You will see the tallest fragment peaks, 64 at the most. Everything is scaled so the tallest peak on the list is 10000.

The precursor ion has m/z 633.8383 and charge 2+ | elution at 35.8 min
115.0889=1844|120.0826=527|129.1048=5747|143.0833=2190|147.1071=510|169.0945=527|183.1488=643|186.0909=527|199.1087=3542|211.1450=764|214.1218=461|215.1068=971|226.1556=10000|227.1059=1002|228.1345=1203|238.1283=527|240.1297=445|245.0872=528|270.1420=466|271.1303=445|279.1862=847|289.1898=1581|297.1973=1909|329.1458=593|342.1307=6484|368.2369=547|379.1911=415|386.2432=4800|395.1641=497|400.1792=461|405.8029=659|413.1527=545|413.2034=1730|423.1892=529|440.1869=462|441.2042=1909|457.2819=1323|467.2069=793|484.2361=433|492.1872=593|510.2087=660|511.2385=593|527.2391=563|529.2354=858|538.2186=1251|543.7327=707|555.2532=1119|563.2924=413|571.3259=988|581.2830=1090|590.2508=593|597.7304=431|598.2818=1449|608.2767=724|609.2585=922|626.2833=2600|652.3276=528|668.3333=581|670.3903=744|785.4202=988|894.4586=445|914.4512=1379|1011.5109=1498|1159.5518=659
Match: AALPEDVNAPKAA
Match confidence: confident
Not ruled out: none found
Mods: none
Mass error: +0.4 ppm
Intensity explained: 20%
Backbone bonds with an ion: 8 of 12
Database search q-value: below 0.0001
Protein: Large ribosomal subunit protein bL20 (rplT, Q8NQP6)
Precursor neutral mass: 1265.662 Da
Annotation: 289.1898 = y(3) +KAA, 386.2432 = y(4) +P, 457.2819 = y(5) +A, 571.3259 = y(6) +N, 670.3903 = y(7) +V, 785.4202 = y(8) +D, 1011.5109 = y(10) +PE, 143.0833 = b(2) +AA, 115.0889 = a(2)

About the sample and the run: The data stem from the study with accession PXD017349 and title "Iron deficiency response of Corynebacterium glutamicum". The sample derives from Corynebacterium glutamicum ATCC 13032. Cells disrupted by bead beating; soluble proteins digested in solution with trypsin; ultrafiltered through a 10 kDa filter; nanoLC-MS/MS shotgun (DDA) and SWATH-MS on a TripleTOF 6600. Sample details: strain: ATCC 13032; genotype: wild type; material: cells; medium: glucose minimal medium; time: late exponential phase; treatment: regular iron; dose: 36 µM iron. The enzyme used for digestion was trypsin. Which instrument? TripleTOF 6600.